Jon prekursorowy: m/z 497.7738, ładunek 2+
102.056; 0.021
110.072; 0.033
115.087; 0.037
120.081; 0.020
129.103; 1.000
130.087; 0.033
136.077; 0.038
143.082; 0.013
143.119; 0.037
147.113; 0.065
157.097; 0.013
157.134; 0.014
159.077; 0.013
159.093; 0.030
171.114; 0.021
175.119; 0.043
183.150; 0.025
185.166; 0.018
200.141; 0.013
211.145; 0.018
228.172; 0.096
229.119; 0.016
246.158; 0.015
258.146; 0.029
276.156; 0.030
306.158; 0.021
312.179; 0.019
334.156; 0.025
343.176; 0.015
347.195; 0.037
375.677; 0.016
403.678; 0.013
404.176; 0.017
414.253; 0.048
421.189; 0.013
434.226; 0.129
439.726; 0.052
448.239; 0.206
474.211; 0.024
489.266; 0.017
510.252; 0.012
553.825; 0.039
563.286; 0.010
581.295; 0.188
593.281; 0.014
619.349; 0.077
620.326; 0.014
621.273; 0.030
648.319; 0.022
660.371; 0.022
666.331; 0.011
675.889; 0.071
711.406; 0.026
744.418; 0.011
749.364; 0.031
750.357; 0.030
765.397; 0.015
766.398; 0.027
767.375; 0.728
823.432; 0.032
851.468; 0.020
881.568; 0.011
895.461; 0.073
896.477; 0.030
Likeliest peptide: VKWFSAEK
Reliability: 99%
Formula: C48H71N11O12; Precursor mass error: +4.7 ppm; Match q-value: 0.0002; Neutral mass: 993.533 Da
Annotated peaks: imm(E) = 102.056, imm(F) = 120.081, y1-H2O+ = 129.103, y1-NH3+ = 130.087, y1+ = 147.113, internal SA = 159.077, imm(W) = 159.093, b2-NH3+ = 211.145, b2+ = 228.172, y2-H2O+ = 258.146, y2+ = 276.156, internal WF = 334.156, y3+ = 347.195, y6-NH3++ = 375.677, b3+ = 414.253, internal WFS = 421.189, y4+ = 434.226, y7-NH3++ = 439.726, y7++ = 448.239, y5-H2O+ = 563.286, y5+ = 581.295, y6-H2O+ = 749.364, y6+ = 767.375

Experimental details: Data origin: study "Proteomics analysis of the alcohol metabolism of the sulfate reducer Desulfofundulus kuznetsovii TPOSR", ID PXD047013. The sample derives from Desulfofundulus sp. TPOSR. Cell pellets sonicated in Tris-HCl, reduced (DTT), denatured (urea), alkylated (acrylamide), protein aggregation capture on magnetic beads, trypsin digestion, C8 cleanup; nanoLC C18 50 min gradient, Orbitrap Exploris 480 MS/MS, label-free quantification. Recorded for this sample: strain: TPOSR (DSM 110707); genome: GCF_011393055.1; material: cells; treatment: lactate (20 mM) as electron donor; time: mid-exponential phase. Enzyme: trypsin. For these measurements the instrument was Orbitrap Exploris 480 and fragmentation was done by HCD.